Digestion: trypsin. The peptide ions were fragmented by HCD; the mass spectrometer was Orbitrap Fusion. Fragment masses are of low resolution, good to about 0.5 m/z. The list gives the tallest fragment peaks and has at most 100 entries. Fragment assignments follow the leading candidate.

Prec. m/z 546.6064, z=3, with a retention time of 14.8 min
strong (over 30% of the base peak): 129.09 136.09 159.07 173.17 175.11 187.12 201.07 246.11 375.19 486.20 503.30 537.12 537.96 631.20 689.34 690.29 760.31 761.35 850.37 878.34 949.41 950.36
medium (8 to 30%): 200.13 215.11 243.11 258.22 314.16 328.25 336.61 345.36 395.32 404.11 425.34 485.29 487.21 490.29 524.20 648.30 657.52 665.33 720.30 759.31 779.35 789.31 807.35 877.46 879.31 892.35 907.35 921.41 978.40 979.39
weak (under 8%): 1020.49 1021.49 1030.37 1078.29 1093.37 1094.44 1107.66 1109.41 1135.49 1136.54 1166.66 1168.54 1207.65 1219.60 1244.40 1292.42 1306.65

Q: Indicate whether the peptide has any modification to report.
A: No, there is none to report.

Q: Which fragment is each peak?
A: 136.09 [immonium Y], 159.07 [immonium W], 175.11 [y1], 246.11 [y2], 345.36 [y5++], 375.19 [y3], 395.32 [b7-H2O++], 404.11 [b7++], 485.29 [y4-H2O], 486.20 [y4-NH3], 490.29 [b4], 503.30 [y4], 524.20 [y9++], 689.34 [y5], 690.29 [y5 isotope], 720.30 [b6], 760.31 [y6], 761.35 [y6 isotope], 789.31 [b7-H2O], 807.35 [b7], 878.34 [b8], 879.31 [b8 isotope], 949.41 [b9], 950.36 [b9 isotope], 1030.37 [y9-NH3], 1135.49 [b10], 1136.54 [b10 isotope], 1219.60 [y11]

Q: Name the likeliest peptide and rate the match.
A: VYRATESAAWQEAR
P(correct): 0.99
Runners-up: n/a

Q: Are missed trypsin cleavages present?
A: Total missed: 1 (after R3).

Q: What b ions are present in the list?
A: b4, b6, b7, b8, b9 and b10.